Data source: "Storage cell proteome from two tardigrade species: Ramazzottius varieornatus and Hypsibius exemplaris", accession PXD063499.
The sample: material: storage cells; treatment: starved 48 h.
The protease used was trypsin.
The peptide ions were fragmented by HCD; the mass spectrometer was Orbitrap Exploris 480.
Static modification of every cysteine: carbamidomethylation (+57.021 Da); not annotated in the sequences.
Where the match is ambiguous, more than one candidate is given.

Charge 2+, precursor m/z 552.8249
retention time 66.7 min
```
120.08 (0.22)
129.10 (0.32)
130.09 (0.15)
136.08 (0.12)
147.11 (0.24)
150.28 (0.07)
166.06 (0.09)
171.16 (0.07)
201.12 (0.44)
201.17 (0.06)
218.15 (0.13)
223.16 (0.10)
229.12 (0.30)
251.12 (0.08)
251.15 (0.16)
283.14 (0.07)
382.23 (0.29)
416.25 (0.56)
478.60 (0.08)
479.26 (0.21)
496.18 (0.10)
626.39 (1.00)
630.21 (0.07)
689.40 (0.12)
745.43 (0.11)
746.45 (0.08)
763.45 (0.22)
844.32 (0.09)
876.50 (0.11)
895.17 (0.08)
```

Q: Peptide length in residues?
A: Length: 10 residues.

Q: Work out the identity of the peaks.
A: 147.11 y1 +K, 218.15 y2 +A, 416.25 y4 +PT, 626.39 y6 +PL, 763.45 y7 +H, 382.23 y7^2+, 229.12 b2 +DI, 479.26 b4 +IH, 689.40 b6 +PL, 129.10 y1-H2O, 130.09 y1-NH3, 745.43 y7-H2O, 201.12 a2, 223.16 int(IH-CO), 251.15 int(IH)

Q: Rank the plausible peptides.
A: DIIHPLPTAK
Estimated confidence: 99%

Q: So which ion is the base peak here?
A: Identity of m/z 626.39: y6 - the last 6 residues (PLPTAK), charge 1+.

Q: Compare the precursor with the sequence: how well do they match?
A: Using the theoretical m/z of 552.8242, one obtains an error of +1.2 ppm.

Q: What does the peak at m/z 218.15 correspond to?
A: That peak, m/z 218.15, is y2: the last 2 residues (AK), charge 1+.

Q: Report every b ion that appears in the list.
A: b2, b4 and b6.